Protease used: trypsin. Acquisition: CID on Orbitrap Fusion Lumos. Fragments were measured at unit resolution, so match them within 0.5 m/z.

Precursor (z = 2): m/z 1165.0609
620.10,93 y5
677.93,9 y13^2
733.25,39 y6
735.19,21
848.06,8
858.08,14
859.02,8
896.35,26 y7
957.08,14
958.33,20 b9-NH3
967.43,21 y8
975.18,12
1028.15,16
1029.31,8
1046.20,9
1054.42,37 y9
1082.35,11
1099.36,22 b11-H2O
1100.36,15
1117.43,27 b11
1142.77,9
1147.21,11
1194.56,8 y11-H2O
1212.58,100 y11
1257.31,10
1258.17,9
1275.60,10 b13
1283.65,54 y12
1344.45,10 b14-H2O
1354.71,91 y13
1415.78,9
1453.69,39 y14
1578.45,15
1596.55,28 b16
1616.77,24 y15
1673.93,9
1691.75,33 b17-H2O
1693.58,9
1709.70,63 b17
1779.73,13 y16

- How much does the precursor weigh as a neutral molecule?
  The expression (m/z − 1.00728) × 2 evaluates to 2328.107 Da.

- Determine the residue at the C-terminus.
  Lysine, symbol K.

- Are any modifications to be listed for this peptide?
  No.

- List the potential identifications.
  SANGGYYYVAAGTSAYLPNYVK [very high]